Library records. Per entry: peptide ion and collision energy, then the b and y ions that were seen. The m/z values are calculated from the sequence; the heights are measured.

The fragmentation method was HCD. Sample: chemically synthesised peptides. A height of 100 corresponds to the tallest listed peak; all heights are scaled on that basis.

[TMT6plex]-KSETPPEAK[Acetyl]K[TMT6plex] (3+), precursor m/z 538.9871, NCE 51
<peaks>
273.69 = 9 = y2++
376.28 = 100 = y1+
422.26 = 10 = y5++
445.30 = 39 = b2+
470.79 = 6 = y6++
574.34 = 52 = b3+
617.42 = 46 = y3+
675.39 = 15 = b4+
746.46 = 23 = y4+
843.51 = 20 = y5+
</peaks>

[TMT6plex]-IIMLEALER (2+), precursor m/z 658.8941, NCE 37
<peaks>
175.12 = 76 = y1+
304.16 = 6 = y2+
343.25 = 100 = b1+
417.25 = 4 = y3+
456.34 = 54 = b2+
488.28 = 42 = y4+
587.38 = 42 = b3+
617.33 = 8 = y5+
700.46 = 29 = b4+
730.41 = 12 = y6+
829.51 = 53 = b5+
861.45 = 27 = y7+
900.54 = 45 = b6+
974.53 = 52 = y8+
1013.63 = 10 = b7+
1142.67 = 11 = b8+
</peaks>

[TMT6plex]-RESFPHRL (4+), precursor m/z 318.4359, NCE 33
<peaks>
193.64 = 16 = b1++
213.13 = 4 = y3++
258.16 = 33 = b2++
261.66 = 15 = y4++
288.20 = 36 = y2+
301.68 = 100 = b3++
328.51 = 1 = b6+++
375.21 = 29 = b4++
423.74 = 10 = b5++
425.26 = 87 = y3+
492.27 = 1 = b6++
515.31 = 2 = b2+
522.31 = 38 = y4+
602.35 = 6 = b3+
749.41 = 3 = b4+
</peaks>